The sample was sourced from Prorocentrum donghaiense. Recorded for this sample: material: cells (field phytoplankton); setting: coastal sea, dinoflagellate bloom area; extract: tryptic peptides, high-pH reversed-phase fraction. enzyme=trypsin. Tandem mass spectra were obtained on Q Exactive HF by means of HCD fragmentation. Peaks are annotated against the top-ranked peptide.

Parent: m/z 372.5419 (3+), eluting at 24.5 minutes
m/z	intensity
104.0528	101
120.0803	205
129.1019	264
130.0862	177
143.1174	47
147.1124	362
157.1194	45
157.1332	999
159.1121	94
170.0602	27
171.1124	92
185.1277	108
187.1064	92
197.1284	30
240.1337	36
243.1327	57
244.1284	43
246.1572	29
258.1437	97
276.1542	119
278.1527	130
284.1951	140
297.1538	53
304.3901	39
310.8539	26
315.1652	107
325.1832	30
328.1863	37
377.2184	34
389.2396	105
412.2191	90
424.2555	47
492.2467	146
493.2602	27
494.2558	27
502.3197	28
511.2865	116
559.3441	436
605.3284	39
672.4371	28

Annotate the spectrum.
147.1124 (y1); 129.1019 (y1-H2O); 130.0862 (y1-NH3); 492.2467 (y4); 278.1527 (y2); 511.2865 (b5); 315.1652 (b3); 104.0528 (imm(M)); 412.2191 (b4); 297.1538 (b3-H2O); 244.1284 (b2); 605.3284 (y5); 328.1863 (int(VID)); 377.2184 (y3); 494.2558 (b5-NH3)

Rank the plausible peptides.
{"DKAPVIDVMK": 0.99}